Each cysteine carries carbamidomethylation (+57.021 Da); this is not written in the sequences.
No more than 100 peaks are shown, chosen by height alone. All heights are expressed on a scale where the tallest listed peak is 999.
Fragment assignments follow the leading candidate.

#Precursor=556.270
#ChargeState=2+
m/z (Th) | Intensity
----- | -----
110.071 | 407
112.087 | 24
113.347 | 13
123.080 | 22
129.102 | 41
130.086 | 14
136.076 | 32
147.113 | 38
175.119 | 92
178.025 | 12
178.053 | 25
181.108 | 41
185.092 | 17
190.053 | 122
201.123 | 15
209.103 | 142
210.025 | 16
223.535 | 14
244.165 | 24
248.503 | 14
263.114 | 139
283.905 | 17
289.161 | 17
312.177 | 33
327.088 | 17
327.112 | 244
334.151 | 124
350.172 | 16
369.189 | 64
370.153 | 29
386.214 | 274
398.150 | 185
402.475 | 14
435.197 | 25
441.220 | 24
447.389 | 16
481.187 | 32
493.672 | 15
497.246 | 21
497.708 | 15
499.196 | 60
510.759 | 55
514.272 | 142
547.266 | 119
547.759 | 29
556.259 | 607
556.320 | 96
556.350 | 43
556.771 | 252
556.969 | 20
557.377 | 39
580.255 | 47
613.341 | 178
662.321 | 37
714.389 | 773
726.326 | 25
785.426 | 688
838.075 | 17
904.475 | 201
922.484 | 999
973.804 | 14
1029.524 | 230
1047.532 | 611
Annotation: 175.119 (y1); 289.161 (y3); 386.214 (y4); 514.272 (y5); 613.341 (y6); 714.389 (y7); 785.426 (y8); 922.484 (y9); 190.053 (b1); 327.112 (b2); 398.150 (b3); 499.196 (b4); 726.326 (b6); 369.189 (y4-NH3); 497.246 (y5-NH3); 904.475 (y9-H2O); 263.114 (b2-CH4SO); 334.151 (b3-CH4SO); 435.197 (b4-CH4SO); 481.187 (b4-H2O); 580.255 (b5-H2O); 662.321 (b6-CH4SO); 370.153 (a3); 547.266 (parent-H2O++); 547.759 (parent-NH3++); 181.108 (int(HA-CO)); 201.123 (int(TV)); 209.103 (int(HA)); 110.071 (imm(H)); 112.087 (imm(R-NH3))
Interpretation: [+42.0106]-M[+15.9949]HATVQPGGR, near certain
Intensity explained: 69%; Bond coverage: 8 of 9

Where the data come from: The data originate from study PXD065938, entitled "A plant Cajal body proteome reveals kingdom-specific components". In terms of species, the sample is from Nicotiana benthamiana. Enzyme: trypsin. Where isotope peaks gave a fragment's charge, it was converted to its singly charged m/z.